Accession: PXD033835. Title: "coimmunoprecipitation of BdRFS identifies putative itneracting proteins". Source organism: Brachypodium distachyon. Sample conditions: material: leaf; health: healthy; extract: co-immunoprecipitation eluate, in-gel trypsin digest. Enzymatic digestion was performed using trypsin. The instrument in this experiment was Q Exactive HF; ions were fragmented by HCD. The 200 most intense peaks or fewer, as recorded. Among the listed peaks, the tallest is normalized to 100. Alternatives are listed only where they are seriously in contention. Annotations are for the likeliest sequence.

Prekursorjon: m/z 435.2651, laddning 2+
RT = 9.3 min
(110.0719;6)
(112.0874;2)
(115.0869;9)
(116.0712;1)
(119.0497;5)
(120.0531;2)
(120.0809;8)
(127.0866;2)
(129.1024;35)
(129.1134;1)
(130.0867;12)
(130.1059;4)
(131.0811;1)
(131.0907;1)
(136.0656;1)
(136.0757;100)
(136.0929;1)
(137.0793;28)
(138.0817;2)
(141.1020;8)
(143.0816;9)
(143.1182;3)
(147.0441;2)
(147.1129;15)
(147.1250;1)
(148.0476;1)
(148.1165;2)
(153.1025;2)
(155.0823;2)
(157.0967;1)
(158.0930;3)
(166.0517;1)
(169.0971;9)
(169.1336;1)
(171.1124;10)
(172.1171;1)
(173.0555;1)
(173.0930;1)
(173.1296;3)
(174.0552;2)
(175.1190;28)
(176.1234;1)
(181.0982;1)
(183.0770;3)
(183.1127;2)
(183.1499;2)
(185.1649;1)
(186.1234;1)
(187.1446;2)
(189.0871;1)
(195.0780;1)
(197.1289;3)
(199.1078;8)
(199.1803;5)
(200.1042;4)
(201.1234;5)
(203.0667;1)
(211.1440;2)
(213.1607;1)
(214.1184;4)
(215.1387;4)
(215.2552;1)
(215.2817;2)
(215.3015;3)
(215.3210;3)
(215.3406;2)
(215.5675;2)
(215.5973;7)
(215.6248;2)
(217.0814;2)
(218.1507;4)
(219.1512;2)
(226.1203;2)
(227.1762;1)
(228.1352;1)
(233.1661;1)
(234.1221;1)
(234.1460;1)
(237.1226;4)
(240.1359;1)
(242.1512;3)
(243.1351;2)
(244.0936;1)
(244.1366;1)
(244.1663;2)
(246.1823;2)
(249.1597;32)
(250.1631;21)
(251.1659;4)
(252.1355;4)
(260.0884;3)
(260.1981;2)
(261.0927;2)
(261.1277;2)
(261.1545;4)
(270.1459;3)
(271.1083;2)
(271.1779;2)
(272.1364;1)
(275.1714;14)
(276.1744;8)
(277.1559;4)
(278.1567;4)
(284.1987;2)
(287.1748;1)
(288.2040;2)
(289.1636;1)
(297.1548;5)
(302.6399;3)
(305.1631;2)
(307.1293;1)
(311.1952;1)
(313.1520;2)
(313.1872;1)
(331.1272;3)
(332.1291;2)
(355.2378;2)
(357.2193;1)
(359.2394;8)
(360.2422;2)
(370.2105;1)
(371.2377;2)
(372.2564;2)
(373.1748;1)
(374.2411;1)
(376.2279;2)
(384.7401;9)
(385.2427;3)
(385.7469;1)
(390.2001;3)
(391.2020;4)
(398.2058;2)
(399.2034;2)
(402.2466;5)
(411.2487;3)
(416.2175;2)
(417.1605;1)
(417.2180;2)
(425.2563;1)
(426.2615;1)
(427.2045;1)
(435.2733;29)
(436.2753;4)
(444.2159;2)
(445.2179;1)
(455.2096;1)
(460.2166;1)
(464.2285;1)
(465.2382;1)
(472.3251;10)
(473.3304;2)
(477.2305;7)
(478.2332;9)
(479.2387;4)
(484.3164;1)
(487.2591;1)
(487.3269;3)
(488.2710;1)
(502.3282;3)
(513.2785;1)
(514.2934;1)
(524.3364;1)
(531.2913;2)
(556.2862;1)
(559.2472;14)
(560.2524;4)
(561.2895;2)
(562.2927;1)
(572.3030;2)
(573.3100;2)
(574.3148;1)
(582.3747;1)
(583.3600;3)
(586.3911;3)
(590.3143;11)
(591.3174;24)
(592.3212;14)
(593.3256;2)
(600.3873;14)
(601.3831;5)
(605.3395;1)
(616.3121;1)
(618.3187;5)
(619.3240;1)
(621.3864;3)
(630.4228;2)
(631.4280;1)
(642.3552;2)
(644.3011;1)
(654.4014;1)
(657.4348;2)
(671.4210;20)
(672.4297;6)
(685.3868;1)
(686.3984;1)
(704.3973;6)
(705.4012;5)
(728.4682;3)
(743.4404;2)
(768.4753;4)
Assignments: 175.1190 = y1, 288.2040 = y2, 359.2394 = y3, 472.3251 = y4, 600.3873 = y5, 671.4210 = y6, 768.4753 = y7, 384.7401 = y7^2+, 199.1078 = b2, 270.1459 = b3, 398.2058 = b4, 158.0930 = y1-17, 271.1779 = y2-17, 583.3600 = y5-17, 654.4014 = y6-17, 376.2279 = y7-17^2+, 181.0982 = b2-18, 252.1355 = b3-18, 171.1124 = a2, 242.1512 = a3, 370.2105 = a4, 426.2615 = precursor-18^2+, 297.1548 = internal-PAQ, 313.1872 = internal-AQI, 112.0874 = imm(R-17), 129.1134 = imm(R), 172.1171 = a2 iso1, 176.1234 = y1 iso1, 360.2422 = y3 iso1, 385.2427 = y7^2+ iso1, 385.7469 = y7^2+ iso2, 473.3304 = y4 iso1, 672.4297 = y6 iso1
First choice: TPAQIALR - 99%
Formula: C38H68N12O11
Bond coverage: 7 of 7
From protein: NADP-dependent oxidoreductase domain-containing protein (LOC100822521, I1HTD2)
Protein positions: 229-236
Species: Brachypodium distachyon
Residues the ladder does not order: none